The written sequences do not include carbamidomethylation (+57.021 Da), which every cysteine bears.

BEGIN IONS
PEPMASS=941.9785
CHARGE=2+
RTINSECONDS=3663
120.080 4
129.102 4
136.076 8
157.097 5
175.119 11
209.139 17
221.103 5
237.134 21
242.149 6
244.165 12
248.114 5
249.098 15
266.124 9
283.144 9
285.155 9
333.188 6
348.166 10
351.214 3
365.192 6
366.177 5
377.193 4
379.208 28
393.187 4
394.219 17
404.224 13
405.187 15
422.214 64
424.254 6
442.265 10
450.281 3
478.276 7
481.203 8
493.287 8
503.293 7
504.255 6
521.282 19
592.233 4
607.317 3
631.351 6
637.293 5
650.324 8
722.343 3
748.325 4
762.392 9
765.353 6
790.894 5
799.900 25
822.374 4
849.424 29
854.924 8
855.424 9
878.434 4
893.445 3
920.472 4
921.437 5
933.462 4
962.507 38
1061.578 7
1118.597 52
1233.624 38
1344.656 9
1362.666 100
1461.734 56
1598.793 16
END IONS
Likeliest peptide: (+43.01)-LQHVEDGVLSMQVASAR
Confidence in the match: 99%
Also possible: n/a
Modifications: carbamylation on the N-terminus; Mass error: +3.1 ppm; Share of listed intensity explained: 82%; Bond coverage: 15 of 16; Protein: Cytoskeleton-associated protein 4 (CKAP4, Q07065); Position in protein: 413-429; Taxon: Homo sapiens; Neutral mass: 1881.942 Da; Order not shown by the fragments: S15-A16
Annotation:
a1	129.102
b1	157.097
y1	175.119
int. HV-CO	209.139
int. HV	237.134
int. QH	266.124
b2	285.155
y3	333.188
int. HVE-H2O	348.166
int. QHV	365.192
int. HVE	366.177
a3	394.219
y4	404.224
b3-NH3	405.187
b3	422.214
int. HVED	481.203
a4	493.287
y5	503.293
b4-NH3	504.255
b4	521.282
y6	631.351
b5	650.324
b6-NH3	748.325
y7	762.392
b6	765.353
y15-H2O++	790.894
y15++	799.900
b7	822.374
y8	849.424
b16++	854.924
y16-NH3++	855.424
a8	893.445
b8	921.437
prec-NH3++	933.462
y9	962.507
y10	1061.578
y11	1118.597
y12	1233.624
y13-H2O	1344.656
y13	1362.666
y14	1461.734
y15	1598.793

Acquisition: Organism: Homo sapiens. Conditions of this sample: clinical group: histologically normal; time: adult; material: monocytes; extract: basic reversed-phase peptide fractionation; method: basic reversed-phase fractionation, LTQ Orbitrap Elite; fraction: 14. The protease used was trypsin. The fragmentation method was HCD.